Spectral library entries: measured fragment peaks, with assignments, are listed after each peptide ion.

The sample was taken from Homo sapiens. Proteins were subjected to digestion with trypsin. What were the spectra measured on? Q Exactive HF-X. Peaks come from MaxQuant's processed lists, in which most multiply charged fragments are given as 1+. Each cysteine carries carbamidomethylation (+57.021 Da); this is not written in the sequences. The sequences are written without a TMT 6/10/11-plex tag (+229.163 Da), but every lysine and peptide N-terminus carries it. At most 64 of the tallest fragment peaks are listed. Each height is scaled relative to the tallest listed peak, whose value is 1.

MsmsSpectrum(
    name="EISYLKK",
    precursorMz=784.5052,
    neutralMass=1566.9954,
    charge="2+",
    mz_values=[110.071, 155.126, 156.123, 158.130, 158.136, 173.150, 175.119, 175.157, 176.160, 186.153, 188.160, 230.171, 247.130, 313.245, 331.219, 359.214, 376.277, 444.303, 472.298, 559.330, 576.409, 579.417, 722.394, 733.536, 832.421, 835.479, 836.481, 846.621, 847.624, 1009.685, 1036.616, 1038.621, 1097.720, 1165.747, 1193.741, 1209.802, 1211.750, 1254.753, 1339.847, 1393.863, 1395.870, 1411.883, 1413.890, 1551.000, 1569.011],
    intensity_values=[0.07, 0.03, 0.03, 0.02, 0.03, 0.03, 0.01, 0.01, 0.02, 0.01, 0.02, 0.28, 0.02, 0.01, 0.05, 0.15, 0.08, 0.03, 0.05, 0.05, 0.01, 0.01, 0.04, 0.06, 0.02, 0.01, 0.02, 0.02, 0.02, 0.03, 0.02, 0.01, 0.08, 0.01, 0.04, 0.07, 0.03, 0.01, 0.04, 0.02, 0.03, 0.33, 0.23, 0.03, 1.00],
    ion=["", "", "", "", "", "", "", "", "", "", "", "intact tag", "", "", "a1", "b1", "y1", "a2", "b2", "b3", "", "", "b4", "y2", "", "b5", "", "y3", "", "y4", "", "", "", "", "", "y6", "", "", "", "", "", "", "", "", ""]
)
Reliability: confident

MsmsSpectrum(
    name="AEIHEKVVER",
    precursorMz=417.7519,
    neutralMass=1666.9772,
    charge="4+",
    mz_values=[101.823, 102.055, 107.522, 110.072, 112.087, 116.071, 136.076, 146.060, 158.093, 159.092, 166.061, 173.150, 174.056, 175.120, 181.924, 191.082, 194.535, 195.077, 213.087, 213.637, 214.825, 214.834, 225.197, 229.168, 230.171, 231.099, 241.083, 272.173, 283.315, 287.136, 301.208, 313.245, 316.046, 330.271, 333.779, 361.920, 376.068, 376.276, 402.256, 403.793, 430.251, 430.284, 487.309, 489.314, 497.827, 502.301, 505.334, 511.285, 515.342, 543.335, 547.864, 555.323, 660.426, 733.536, 804.573, 834.495, 860.554, 988.603, 1044.726, 1125.661, 1133.316, 1166.696, 1597.947, 1697.068],
    intensity_values=[0.04, 0.11, 0.04, 1.00, 0.08, 0.04, 0.05, 0.12, 0.08, 0.12, 0.07, 0.07, 0.11, 0.44, 0.04, 0.12, 0.04, 0.11, 0.05, 0.10, 0.23, 0.39, 0.04, 0.04, 0.81, 0.08, 0.12, 0.11, 0.04, 0.06, 0.11, 0.06, 0.07, 0.05, 0.04, 0.07, 0.09, 0.38, 0.16, 0.20, 0.62, 0.17, 0.04, 0.10, 0.12, 0.09, 0.13, 0.04, 0.11, 0.31, 0.05, 0.04, 0.07, 0.27, 0.67, 0.31, 0.04, 0.41, 0.04, 0.13, 0.04, 0.17, 0.05, 0.04],
    ion=["", "immonium E", "", "immonium H", "immonium R-NH3", "", "", "", "y1-NH3", "", "", "", "", "y1", "", "", "", "", "", "", "", "", "", "", "intact tag", "", "", "", "", "y2-NH3", "b1", "", "", "", "", "", "", "", "a2", "", "b2", "y5(2+)", "", "", "", "y4", "", "", "a3", "b3", "", "", "", "", "", "parent(2+)", "", "y6", "", "y7", "", "b6", "", ""]
)
Reliability: confident

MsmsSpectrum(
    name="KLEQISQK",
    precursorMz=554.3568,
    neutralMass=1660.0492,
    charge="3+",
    mz_values=[101.071, 102.055, 110.072, 120.081, 136.076, 155.126, 156.123, 173.150, 175.119, 175.157, 176.160, 184.119, 186.153, 188.160, 212.630, 214.436, 214.780, 230.171, 248.181, 313.246, 367.230, 376.277, 380.243, 433.311, 438.268, 471.315, 491.283, 504.336, 509.341, 537.337, 546.828, 559.435, 570.338, 587.430, 591.368, 626.353, 652.407, 672.519, 700.513, 704.453, 800.490, 801.562, 815.487, 829.557, 832.514, 846.584, 929.621, 957.616, 961.554, 1042.706, 1070.701, 1074.641, 1139.726, 1157.735, 1174.761, 1246.725, 1346.805, 1350.827, 1352.826, 1431.898, 1487.921, 1503.938, 1504.852, 1506.947],
    intensity_values=[0.04, 0.04, 0.21, 0.05, 0.11, 0.04, 0.03, 0.07, 0.15, 0.04, 0.05, 0.03, 0.04, 0.06, 0.05, 0.08, 0.03, 1.00, 0.04, 0.04, 0.18, 0.29, 0.04, 0.04, 0.12, 0.09, 0.06, 0.10, 0.05, 0.03, 0.05, 0.16, 0.07, 0.19, 0.32, 0.03, 0.03, 0.13, 0.07, 0.09, 0.04, 0.18, 0.03, 0.51, 0.06, 0.07, 0.27, 0.53, 0.04, 0.12, 0.12, 0.04, 0.03, 0.06, 0.03, 0.04, 0.09, 0.05, 0.05, 0.06, 0.15, 0.62, 0.06, 0.33],
    ion=["immonium Q", "immonium E", "", "", "", "", "", "", "", "", "", "", "", "", "", "", "", "intact tag", "", "", "", "y1", "", "", "", "", "", "y2", "", "", "", "a1", "", "b1", "y3", "", "", "a2", "b2", "y4", "", "a3", "y5-NH3", "b3", "y5", "", "a4", "b4", "y6", "a5", "b5", "y7", "b6-H2O", "b6", "", "", "", "", "", "", "", "", "", ""]
)
Reliability: confident

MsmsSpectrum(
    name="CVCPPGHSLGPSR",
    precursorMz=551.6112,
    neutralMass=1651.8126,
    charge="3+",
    mz_values=[101.071, 102.055, 110.072, 112.087, 115.087, 116.017, 116.071, 133.043, 136.076, 155.082, 156.124, 158.093, 173.150, 175.119, 175.157, 186.153, 188.160, 195.089, 214.632, 225.099, 230.171, 231.142, 252.135, 280.221, 292.142, 321.201, 342.179, 359.204, 361.199, 362.207, 376.277, 390.202, 398.262, 399.200, 416.227, 454.744, 461.276, 473.330, 489.271, 504.336, 506.298, 512.285, 529.312, 558.292, 598.335, 616.343, 621.306, 649.302, 702.443, 735.392, 746.359, 753.404, 810.425, 870.527, 872.440, 890.464, 900.430, 901.438, 901.500, 907.477, 1004.531, 1010.497, 1037.495, 1125.527],
    intensity_values=[0.03, 0.04, 1.00, 0.06, 0.03, 0.10, 0.03, 0.35, 0.05, 0.05, 0.04, 0.06, 0.07, 0.25, 0.03, 0.04, 0.04, 0.03, 0.09, 0.06, 0.68, 0.18, 0.08, 0.04, 0.03, 0.04, 0.07, 0.04, 0.05, 0.12, 0.18, 0.45, 0.03, 0.11, 0.22, 0.04, 0.14, 0.23, 0.52, 0.06, 0.20, 0.03, 0.23, 0.32, 0.03, 0.49, 0.27, 0.72, 0.03, 0.07, 0.04, 0.15, 0.21, 0.05, 0.03, 0.03, 0.07, 0.13, 0.03, 0.26, 0.18, 0.11, 0.05, 0.03],
    ion=["", "", "immonium H", "immonium R-NH3", "", "", "", "immonium C(cam)", "", "PG internal", "", "y1-NH3", "", "y1", "", "", "", "GH internal", "", "HS internal", "intact tag", "", "PPG internal", "", "PGH internal", "", "y3-NH3", "y3", "", "a1", "", "b1", "", "y4-NH3", "y4", "", "a2", "", "b2", "", "", "y5-NH3", "y5", "", "y6-H2O", "y6", "a3", "b3", "", "y7-H2O", "b4", "y7", "y8", "", "a6", "", "b6", "", "", "y9", "y10", "", "b7", ""]
)
Reliability: confident

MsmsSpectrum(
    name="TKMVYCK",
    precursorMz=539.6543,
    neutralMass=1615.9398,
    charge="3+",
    mz_values=[101.071, 102.055, 110.072, 120.081, 136.076, 155.126, 156.124, 167.093, 173.150, 175.120, 176.160, 186.153, 188.160, 196.097, 197.129, 200.104, 214.391, 215.140, 230.171, 243.135, 248.182, 313.245, 330.745, 331.219, 345.198, 376.277, 457.253, 504.245, 513.339, 523.346, 536.308, 547.289, 575.282, 605.352, 608.337, 636.332, 638.373, 662.392, 664.402, 688.367, 688.478, 692.384, 699.372, 749.406, 761.464, 791.524, 798.442, 819.519, 890.593, 918.588, 929.482, 1081.652, 1189.730, 1259.694, 1286.743, 1302.697, 1306.720, 1308.712, 1343.847, 1344.848, 1387.789, 1458.825, 1460.831, 1616.953],
    intensity_values=[0.05, 0.06, 0.23, 0.11, 0.16, 0.05, 0.04, 0.06, 0.08, 0.19, 0.06, 0.06, 0.07, 0.11, 0.07, 0.07, 0.05, 0.29, 1.00, 0.07, 0.05, 0.19, 0.06, 0.08, 0.07, 0.33, 0.17, 0.11, 0.04, 0.17, 0.15, 0.05, 0.14, 0.07, 0.05, 0.05, 0.15, 0.04, 0.06, 0.04, 0.13, 0.05, 0.18, 0.06, 0.05, 0.18, 0.07, 0.20, 0.16, 0.14, 0.05, 0.06, 0.05, 0.07, 0.05, 0.18, 0.06, 0.10, 0.08, 0.14, 0.08, 0.33, 0.61, 0.59],
    ion=["", "", "", "", "immonium Y", "", "", "", "", "", "", "", "", "", "", "", "", "", "intact tag", "", "", "", "", "b1", "", "y1", "", "", "", "", "y2", "", "", "", "", "", "", "", "", "", "b2", "", "y3", "", "", "a3", "y4", "b3", "a4", "b4", "y5", "b5", "", "", "y6", "", "", "", "", "", "", "", "", "parent"]
)
Reliability: confident